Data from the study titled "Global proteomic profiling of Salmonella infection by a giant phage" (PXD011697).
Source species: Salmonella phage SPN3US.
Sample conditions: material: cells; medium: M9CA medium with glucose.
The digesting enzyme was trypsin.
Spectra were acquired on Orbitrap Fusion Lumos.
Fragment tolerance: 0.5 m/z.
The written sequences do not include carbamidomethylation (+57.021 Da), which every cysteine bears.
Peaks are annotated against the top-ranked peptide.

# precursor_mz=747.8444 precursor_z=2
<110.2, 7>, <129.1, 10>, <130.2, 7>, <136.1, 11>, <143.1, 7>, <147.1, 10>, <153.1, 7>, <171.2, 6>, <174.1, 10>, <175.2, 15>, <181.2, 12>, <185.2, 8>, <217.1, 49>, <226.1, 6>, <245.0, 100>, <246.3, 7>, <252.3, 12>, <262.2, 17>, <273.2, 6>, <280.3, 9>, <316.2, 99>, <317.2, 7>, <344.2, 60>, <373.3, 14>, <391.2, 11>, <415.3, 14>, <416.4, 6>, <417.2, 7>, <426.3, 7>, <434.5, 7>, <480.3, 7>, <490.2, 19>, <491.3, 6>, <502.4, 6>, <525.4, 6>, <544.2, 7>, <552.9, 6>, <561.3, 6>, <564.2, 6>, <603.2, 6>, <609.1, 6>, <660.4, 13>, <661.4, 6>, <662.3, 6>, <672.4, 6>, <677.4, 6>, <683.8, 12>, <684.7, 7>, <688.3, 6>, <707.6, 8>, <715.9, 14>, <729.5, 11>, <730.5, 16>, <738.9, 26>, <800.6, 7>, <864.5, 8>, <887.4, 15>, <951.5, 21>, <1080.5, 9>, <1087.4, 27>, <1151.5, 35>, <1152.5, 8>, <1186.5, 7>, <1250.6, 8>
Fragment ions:
- 147.1: y1
- 262.2: y2
- 391.2: y3
- 490.2: y4
- 660.4: y6
- 864.5: y8
- 951.5: y9
- 1080.5: y10
- 1151.5: y11
- 1250.6: y12
- 174.1: b1
- 245.0: b2
- 344.2: b3
- 415.3: b4
- 544.2: b5
- 688.3: b7
- 129.1: y1-H2O
- 217.1: a2
- 316.2: a3
- 738.9: prec-H2O++
- 491.3: y4 iso1
- 1152.5: y11 iso1
Candidates:
  (ac)-MAVAESGM(ox)GIVEDK - 90%
PTMs: acetylation on the N-terminus and oxidation on M8
Precursor error: +0.0 ppm
Backbone bonds with an ion: 12 of 13
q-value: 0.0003
Order not shown by the fragments: G9-I10